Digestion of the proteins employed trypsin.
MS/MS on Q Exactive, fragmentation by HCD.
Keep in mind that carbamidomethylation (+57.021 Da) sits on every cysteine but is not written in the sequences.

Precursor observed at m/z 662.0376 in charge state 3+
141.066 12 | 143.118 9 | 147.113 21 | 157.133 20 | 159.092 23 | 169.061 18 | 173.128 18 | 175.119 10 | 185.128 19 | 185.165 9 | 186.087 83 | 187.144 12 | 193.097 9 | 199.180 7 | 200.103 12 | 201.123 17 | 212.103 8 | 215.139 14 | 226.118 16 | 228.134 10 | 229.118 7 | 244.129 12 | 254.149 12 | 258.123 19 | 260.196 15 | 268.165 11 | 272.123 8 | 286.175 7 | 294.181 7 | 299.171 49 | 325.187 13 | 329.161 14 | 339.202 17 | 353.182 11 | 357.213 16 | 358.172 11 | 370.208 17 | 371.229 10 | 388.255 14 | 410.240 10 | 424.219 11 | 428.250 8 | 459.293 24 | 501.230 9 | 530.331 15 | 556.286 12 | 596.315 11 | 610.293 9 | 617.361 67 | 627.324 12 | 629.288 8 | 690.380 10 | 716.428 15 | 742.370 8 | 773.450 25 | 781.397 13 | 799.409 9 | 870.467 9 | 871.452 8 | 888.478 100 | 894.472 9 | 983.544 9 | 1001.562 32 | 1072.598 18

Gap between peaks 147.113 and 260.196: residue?
The separation is 113.083, consistent with leucine or isoleucine (L/I) at residue mass 113.084.

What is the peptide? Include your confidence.
ANLAWAATLALN[+0.9840]GVSAAQLK (0.99)

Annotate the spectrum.
147.113 is y(1), 157.133 is int(LA-CO), 159.092 is imm(W), 169.061 is b(2)-NH3, 185.128 is int(LA), 186.087 is b(2), 187.144 is int(TL-CO), 200.103 is int(AQ), 201.123 is int(LN[+0.9840]-CO), 215.139 is int(TL), 226.118 is int(AAT-H2O), 228.134 is int(NL), 229.118 is int(LN[+0.9840]), 244.129 is int(AAT), 258.123 is int(AW), 260.196 is y(2), 268.165 is int(ATL-H2O), 272.123 is int(N[+0.9840]GV), 286.175 is int(ATL), 299.171 is b(3), 329.161 is int(AWA), 353.182 is b(4)-NH3, 357.213 is int(AATL), 358.172 is int(SAAQ), 370.208 is b(4), 371.229 is y(3)-NH3, 388.255 is y(3), 459.293 is y(4), 530.331 is y(5), 556.286 is b(5), 610.293 is b(6)-NH3, 617.361 is y(6), 627.324 is b(6), 716.428 is y(7), 773.450 is y(8), 781.397 is b(8)-H2O, 799.409 is b(8), 870.467 is y(9)-H2O, 871.452 is y(9)-NH3, 888.478 is y(9), 1001.562 is y(10), 1072.598 is y(11)

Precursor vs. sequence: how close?
A theoretical m/z of 662.0336 puts the error at +6.1 ppm.

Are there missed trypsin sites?
Count: 0.